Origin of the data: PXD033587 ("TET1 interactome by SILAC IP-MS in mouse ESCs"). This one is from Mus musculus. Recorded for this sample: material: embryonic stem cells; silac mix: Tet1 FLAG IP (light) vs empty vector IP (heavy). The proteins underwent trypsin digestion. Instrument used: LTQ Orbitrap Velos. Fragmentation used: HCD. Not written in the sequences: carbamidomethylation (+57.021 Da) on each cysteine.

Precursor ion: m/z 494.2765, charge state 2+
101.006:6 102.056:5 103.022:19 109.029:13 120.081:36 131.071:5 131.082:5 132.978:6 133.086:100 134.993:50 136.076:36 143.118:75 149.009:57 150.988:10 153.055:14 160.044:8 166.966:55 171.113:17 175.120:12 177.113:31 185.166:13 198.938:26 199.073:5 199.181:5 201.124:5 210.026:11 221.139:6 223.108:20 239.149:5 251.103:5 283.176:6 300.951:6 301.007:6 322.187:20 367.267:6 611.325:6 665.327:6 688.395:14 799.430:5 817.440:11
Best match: GLESFSTLK(+6) (possible, 45%)
Annotation: 367.267 y(3) | 688.395 y(6) | 817.440 y(7) | 171.113 b(2) | 799.430 y(7)-H2O | 143.118 a(2) | 102.056 imm. E | 120.081 imm. F